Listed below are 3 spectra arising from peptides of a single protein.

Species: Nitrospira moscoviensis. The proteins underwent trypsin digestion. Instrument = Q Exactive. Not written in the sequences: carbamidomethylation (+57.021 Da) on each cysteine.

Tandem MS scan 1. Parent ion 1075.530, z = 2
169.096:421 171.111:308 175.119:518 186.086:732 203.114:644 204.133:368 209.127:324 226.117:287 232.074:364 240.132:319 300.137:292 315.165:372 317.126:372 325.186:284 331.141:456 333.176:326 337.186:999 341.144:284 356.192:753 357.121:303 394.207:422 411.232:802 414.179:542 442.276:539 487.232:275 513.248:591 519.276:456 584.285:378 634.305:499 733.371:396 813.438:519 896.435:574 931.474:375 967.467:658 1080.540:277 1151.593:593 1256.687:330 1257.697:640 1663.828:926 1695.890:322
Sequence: GIQGMPAMNVALAYVDSVEGK
Probability correct: 0.99
Identified fragments: b2 (171.111), y2 (204.133), int MPA (300.137), y3-H2O (315.165), int QGM (317.126), y3 (333.176), b4 (356.192), int QGMP (414.179), b5 (487.232), int PAMNV (513.248), y5 (519.276), b6 (584.285), y6 (634.305), y7 (733.371), y8 (896.435), y9 (967.467), y11 (1151.593), y16 (1663.828)

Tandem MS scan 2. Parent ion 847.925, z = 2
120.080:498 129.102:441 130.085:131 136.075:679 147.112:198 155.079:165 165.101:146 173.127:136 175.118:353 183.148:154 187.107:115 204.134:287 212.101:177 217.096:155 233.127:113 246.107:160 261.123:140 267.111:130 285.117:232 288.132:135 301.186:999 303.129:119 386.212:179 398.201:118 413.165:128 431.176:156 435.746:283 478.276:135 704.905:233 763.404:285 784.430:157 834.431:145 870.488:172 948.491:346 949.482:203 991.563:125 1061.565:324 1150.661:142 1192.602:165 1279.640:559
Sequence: GSASISMINAGVEGFVR
Probability correct: 0.99
Identified fragments: imm. F (120.080), y1 (175.118), int SAS (246.107), b4-H2O (285.117), b4 (303.129), b5-H2O (398.201), y4 (478.276), y7 (763.404), y8 (834.431), y9 (948.491), y10 (1061.565), y11 (1192.602), y12 (1279.640)

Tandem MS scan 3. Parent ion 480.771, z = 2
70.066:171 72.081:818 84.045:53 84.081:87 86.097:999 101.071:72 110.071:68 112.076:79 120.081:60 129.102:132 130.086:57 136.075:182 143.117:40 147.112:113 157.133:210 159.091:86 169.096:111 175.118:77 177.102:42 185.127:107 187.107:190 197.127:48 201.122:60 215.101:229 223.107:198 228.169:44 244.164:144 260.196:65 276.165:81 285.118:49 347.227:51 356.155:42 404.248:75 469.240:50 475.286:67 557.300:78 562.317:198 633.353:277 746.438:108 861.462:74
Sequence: VDIASAGSIK
Probability correct: 0.99
Identified fragments: imm. V (72.081), imm. K-NH3 (84.081), imm. L/I (86.097), y1-H2O (129.102), y1-NH3 (130.086), y1 (147.112), int IA-CO (157.133), int IA (185.127), a2 (187.107), int SI (201.122), b2 (215.101), y2 (260.196), y3 (347.227), y4 (404.248), y5 (475.286), y6 (562.317), y7 (633.353), y8 (746.438), y9 (861.462)

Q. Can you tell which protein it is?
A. Aklaviketone reductase (NITMOv2_2254, A0A0K2GCI7).

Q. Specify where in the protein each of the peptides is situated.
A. VDIASAGSIK (38-47), GSASISMINAGVEGFVR (121-137), GIQGMPAMNVALAYVDSVEGK (168-188).

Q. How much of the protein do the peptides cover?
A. 48 out of 200 residues (24%).